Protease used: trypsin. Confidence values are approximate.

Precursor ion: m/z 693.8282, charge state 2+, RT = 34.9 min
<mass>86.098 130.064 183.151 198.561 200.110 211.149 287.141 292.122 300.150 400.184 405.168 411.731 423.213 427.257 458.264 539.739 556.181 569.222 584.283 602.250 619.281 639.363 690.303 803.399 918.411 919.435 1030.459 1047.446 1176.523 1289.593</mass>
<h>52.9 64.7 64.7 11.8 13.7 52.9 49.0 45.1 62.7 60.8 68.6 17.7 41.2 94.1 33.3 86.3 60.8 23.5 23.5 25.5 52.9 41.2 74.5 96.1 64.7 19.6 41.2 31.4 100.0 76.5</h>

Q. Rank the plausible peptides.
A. PLEEDIAWEER
Probability correct: 99%

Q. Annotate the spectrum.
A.
619.281: y4
690.303: y5
803.399: y6
918.411: y7
1047.446: y8
1176.523: y9
1289.593: y10
211.149: b2
287.141: y2-17
602.250: y4-17
1030.459: y8-17
183.151: a2
300.150: int DIA
86.098: immonium L/I

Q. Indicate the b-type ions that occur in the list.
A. b2.

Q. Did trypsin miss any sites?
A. No missed cleavages.

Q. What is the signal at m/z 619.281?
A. The identity of the m/z 619.281 peak is y4: the last 4 residues (WEER), charge 1+.

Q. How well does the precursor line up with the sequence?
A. Compared with the calculated m/z (693.8304), the error amounts to -3.2 ppm.